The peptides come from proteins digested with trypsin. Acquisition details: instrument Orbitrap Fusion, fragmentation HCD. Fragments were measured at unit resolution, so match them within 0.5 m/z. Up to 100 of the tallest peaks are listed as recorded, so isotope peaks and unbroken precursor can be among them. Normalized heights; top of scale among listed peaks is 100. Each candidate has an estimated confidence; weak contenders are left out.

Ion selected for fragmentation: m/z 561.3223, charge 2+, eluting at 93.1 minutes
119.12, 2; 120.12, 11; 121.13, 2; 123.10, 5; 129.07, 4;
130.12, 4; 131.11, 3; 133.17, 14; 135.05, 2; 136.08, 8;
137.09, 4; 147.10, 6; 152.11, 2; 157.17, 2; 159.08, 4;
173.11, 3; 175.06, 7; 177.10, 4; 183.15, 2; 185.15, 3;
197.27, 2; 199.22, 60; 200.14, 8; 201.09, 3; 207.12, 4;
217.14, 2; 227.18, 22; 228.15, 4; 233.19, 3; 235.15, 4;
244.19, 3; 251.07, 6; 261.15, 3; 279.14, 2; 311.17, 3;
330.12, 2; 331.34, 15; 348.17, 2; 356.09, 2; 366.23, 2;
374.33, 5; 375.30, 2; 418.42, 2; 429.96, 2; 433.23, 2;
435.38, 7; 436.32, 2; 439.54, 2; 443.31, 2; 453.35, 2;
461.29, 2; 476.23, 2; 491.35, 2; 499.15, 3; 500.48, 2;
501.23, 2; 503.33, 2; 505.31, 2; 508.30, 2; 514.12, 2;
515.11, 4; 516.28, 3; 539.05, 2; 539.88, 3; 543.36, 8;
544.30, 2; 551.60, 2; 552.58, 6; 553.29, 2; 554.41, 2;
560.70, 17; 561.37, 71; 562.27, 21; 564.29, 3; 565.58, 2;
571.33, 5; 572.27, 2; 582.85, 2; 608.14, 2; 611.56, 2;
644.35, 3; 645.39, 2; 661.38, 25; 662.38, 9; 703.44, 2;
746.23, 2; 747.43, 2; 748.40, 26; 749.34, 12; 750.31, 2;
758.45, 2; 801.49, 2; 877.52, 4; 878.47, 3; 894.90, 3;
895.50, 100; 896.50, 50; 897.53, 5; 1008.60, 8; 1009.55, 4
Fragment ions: 175.06 y1+, 435.38 y3+, 564.29 y4+, 661.38 y5+, 331.34 y5++, 748.40 y6+, 895.50 y7+, 1008.60 y8+, 227.18 b2+, 374.33 b3+, 644.35 y5-NH3+, 877.52 y7-H2O+, 199.22 a2+, 120.12 immonium F, 436.32 y3+ isotope, 662.38 y5+ isotope, 749.34 y6+ isotope, 896.50 y7+ isotope, 1009.55 y8+ isotope
Potential peptides:
* IIFSPEFLR | 99%
Chemical formula: C55H84N12O13
Monoisotopic mass: 1120.6281 Da
Share of listed intensity explained: 52%
Bonds covered: 7 of 8
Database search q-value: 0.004
Precursor neutral mass: 1120.630 Da
Cleavage: one end was not made by the enzyme
Residues the ladder does not order: F7-L8